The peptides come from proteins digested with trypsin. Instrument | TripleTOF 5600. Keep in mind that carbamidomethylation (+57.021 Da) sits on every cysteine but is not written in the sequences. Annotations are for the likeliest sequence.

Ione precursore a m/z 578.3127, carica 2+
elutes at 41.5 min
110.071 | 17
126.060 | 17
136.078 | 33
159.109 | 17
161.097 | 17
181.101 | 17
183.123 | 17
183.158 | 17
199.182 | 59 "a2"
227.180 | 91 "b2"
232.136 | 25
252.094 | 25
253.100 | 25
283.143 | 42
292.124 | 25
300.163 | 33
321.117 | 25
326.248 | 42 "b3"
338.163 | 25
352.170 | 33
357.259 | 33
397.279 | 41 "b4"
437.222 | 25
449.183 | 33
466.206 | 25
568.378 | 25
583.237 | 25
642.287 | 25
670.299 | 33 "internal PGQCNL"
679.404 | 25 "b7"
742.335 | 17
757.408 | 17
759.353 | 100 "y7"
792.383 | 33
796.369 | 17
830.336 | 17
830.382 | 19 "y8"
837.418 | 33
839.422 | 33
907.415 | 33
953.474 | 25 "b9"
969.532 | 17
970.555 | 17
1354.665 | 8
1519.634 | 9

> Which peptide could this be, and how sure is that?
LLVAPGQCNLA
P(correct): 0.99
Alternatives: n/a

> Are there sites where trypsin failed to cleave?
No site was missed.